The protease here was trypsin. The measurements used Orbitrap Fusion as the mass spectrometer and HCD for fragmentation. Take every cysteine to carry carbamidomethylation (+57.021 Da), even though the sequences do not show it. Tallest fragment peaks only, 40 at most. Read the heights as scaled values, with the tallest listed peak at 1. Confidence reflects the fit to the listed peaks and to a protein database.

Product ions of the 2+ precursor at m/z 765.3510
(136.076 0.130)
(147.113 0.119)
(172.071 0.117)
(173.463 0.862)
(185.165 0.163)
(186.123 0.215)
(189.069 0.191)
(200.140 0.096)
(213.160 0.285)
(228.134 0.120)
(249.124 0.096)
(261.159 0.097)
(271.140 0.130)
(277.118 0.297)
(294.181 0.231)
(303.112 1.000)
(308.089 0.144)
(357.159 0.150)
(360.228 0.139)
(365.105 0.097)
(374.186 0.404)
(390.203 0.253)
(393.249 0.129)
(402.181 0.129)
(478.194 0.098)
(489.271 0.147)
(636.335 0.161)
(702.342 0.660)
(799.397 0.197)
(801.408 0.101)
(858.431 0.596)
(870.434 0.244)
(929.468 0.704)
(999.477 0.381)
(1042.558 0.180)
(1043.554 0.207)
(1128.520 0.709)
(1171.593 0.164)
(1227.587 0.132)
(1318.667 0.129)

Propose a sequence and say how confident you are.
MGNVEEAYNEVFK
Chance of being right: 99%
Competing matches: none

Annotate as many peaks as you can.
m/z 147.11: y1 +K
m/z 294.18: y2 +F
m/z 393.25: y3 +V
m/z 636.34: y5 +NE
m/z 799.40: y6 +Y
m/z 870.43: y7 +A
m/z 999.48: y8 +E
m/z 1128.52: y9 +E
m/z 1227.59: y10 +V
m/z 189.07: b2 +MG
m/z 303.11: b3 +N
m/z 402.18: b4 +V
m/z 374.19: a4
m/z 271.14: internal-GNV
m/z 478.19: internal-EAYN
m/z 136.08: imm(Y)

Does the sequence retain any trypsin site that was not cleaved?
No.

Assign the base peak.
For m/z 303.112, the assignment is b3: the first 3 residues (MGN), charge 1+.

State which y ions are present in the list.
y1, y2, y3, y5, y6, y7, y8, y9 and y10.